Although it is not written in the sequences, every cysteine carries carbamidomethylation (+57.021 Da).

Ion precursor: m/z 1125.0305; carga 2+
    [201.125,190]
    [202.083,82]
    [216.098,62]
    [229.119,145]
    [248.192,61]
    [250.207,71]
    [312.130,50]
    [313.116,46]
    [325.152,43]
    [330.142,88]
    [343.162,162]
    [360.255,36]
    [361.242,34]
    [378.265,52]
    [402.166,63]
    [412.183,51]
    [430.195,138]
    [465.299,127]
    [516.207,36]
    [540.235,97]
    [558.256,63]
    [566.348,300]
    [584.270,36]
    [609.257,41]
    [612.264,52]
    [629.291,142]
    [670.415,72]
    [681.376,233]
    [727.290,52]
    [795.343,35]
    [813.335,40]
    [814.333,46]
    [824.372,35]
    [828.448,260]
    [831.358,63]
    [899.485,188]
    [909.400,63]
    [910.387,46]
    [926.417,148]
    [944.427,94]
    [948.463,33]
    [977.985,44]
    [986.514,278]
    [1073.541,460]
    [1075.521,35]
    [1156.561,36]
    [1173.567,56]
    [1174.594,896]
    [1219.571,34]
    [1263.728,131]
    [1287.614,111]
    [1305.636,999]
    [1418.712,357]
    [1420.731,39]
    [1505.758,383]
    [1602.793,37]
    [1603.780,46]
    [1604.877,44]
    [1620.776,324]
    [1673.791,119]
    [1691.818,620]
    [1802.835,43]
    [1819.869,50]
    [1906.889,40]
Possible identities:
#1 DLNSQADSLMTSSAFDTSQVK[Label:2H(4)] (0.99)
Modified residues: a SILAC label on K21
Molecular formula: C92H145[2H]4N25O38S
Error: -0.1 ppm
Cleavages seen: 18 of 20
Protein: Spectrin alpha chain, non-erythrocytic 1 (SPTAN1, Q13813)
Location: 1716-1736
Organism: Homo sapiens
Neutral mass: 2248.046 Da
Labelled peaks:
1305.636  y12
1174.594  y11
1691.818  y16
1073.541  y10
1505.758  y14
1418.712  y13
1620.776  y15
566.348  y5
986.514  y9
828.448  y7
681.376  y6
201.125  a2
899.485  y8
343.162  b3
926.417  b9-H2O
229.119  b2
629.291  b6
430.195  b4
465.299  y4
1673.791  y16-H2O
1287.614  y12-H2O
540.235  b5-H2O
944.427  b9
330.142  internal-NSQ
202.083  internal-NS
250.207  y2
831.358  b8
558.256  b5
402.166  internal-SQAD
216.098  internal-SQ
727.290  b7-NH3
378.265  y3
612.264  b6-NH3
412.183  b4-H2O
312.130  internal-NSQ-H2O
1819.869  y17
814.333  b8-NH3
1802.835  y17-NH3
325.152  b3-H2O
1906.889  y18
813.335  b8-H2O
1602.793  y15-H2O
1156.561  y11-H2O
360.255  y3-H2O
361.242  y3-NH3

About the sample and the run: This one is from Homo sapiens. The peptides come from proteins digested with trypsin. The measurements were made on Q Exactive HF-X. Charge deconvolution was applied to those fragments whose charge was readable.